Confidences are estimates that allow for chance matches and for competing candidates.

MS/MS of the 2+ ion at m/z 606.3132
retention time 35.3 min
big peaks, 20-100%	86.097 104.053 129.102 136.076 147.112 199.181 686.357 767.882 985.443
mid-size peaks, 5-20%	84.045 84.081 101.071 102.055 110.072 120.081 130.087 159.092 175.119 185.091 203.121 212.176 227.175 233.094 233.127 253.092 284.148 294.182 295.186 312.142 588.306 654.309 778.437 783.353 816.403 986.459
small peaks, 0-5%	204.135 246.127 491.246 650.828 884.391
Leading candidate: LITTEYTADGK [firm]
Chemical formula: C53H86N12O20; Cleavages seen: 7 of 10; Precursor neutral mass: 1210.612 Da; Order taken from the database: T7-D9
Marked peaks: 86.097: imm L/I | 199.181: a(2) | 129.102: y(1)-H2O | 136.076: imm Y | 985.443: y(9) | 147.112: y(1) | 84.081: imm K-NH3 | 227.175: b(2) | 654.309: y(6) | 84.045: imm E-H2O | 130.087: y(1)-NH3 | 783.353: y(7) | 102.055: imm E | 204.135: y(2) | 884.391: y(8) | 491.246: y(5) | 246.127: y(5)²⁺

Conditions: Sample conditions: organism: human gut metagenome; material: feces; clinical group: healthy; extract: protein fraction from sequential DNA/RNA/protein extraction, in-gel tryptic digest. Protease for the digest: trypsin. The mass spectrometer used for acquisition was Q Exactive HF.